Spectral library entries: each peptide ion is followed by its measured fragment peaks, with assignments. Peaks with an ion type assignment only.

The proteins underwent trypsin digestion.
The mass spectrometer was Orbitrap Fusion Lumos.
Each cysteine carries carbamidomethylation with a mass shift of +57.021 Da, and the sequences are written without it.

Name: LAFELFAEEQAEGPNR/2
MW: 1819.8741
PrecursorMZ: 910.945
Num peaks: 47
120.081 41 F immonium
157.134 7 a2
175.119 9 y1
185.128 15 b2
191.117 9 int. AF-28
215.139 2 int. EL-28
219.113 11 int. AF
233.164 3 int. LF-28
243.133 6 int. EL
249.123 8 int. FE-28
261.160 6 int. LF
277.118 33 int. FE
332.196 19 b3
348.155 22 int. AFE
369.186 4 y3-17
372.191 5 int. FEL-18
386.215 8 y3
390.202 21 int. FEL
426.208 9 y4-17
433.241 10 a4
443.234 62 y4
461.238 31 b4
477.197 3 int. FAEE
546.330 7 a5
555.250 2 y5-17
556.313 3 b5-18
572.280 13 y5
574.329 6 b5
626.290 2 y6-17
643.314 18 y6
703.381 2 b6-18
754.349 5 y7-17
771.372 27 y7
882.400 3 y8-18
883.400 3 y8-18 13C
900.417 39 y8
1011.450 9 y9-18
1029.455 51 y9
1082.492 3 y10-18
1083.474 4 y10-17
1100.494 90 y10
1229.561 3 y11-18
1230.536 5 y11-17
1247.561 100 y11
1360.648 25 y12
1471.682 3 y13-18
1489.686 13 y13
Est. probability: 99%